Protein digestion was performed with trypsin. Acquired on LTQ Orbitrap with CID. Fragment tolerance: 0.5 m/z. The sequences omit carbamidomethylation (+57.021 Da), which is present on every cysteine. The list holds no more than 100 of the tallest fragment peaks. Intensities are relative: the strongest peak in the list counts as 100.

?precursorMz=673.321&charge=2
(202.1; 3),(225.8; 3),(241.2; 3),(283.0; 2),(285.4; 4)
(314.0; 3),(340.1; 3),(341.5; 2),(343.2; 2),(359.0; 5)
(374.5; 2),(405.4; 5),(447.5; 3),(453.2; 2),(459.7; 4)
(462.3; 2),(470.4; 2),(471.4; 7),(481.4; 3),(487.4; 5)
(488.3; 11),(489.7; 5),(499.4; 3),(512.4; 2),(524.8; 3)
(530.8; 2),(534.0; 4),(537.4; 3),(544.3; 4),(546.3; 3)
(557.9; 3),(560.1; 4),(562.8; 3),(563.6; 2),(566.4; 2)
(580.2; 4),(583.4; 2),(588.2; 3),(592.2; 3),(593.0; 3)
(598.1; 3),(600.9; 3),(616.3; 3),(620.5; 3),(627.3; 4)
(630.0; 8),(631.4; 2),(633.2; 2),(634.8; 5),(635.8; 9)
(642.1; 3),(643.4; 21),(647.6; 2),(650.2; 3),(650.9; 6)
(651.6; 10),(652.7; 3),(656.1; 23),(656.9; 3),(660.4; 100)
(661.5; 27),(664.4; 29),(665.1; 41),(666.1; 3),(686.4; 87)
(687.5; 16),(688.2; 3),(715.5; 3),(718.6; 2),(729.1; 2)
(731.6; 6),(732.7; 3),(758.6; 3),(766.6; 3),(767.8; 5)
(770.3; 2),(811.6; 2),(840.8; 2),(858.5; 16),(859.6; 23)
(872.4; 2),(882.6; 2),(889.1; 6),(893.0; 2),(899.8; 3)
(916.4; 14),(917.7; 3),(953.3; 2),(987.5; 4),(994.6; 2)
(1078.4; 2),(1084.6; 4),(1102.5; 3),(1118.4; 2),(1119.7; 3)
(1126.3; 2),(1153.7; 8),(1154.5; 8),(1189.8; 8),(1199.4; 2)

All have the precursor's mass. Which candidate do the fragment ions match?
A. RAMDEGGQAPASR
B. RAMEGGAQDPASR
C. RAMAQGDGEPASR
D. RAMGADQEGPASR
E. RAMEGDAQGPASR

The answer is E.

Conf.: 99%
What each peak is: 487.4 y5, 686.4 y7 +AQ, 858.5 y9 +GD, 1189.8 y12 +AME, 488.3 b4, 660.4 b6 +GD, 731.6 b7 +A, 859.6 b8 +Q, 916.4 b9 +G, 1084.6 b11 +PA, 471.4 b4-NH3, 643.4 b6-NH3, 1153.7 b12-H2O, 1154.5 b12-NH3, 664.4 prec-H2O++, 661.5 b6 M+1, 687.5 y7 M+1, 732.7 b7 M+1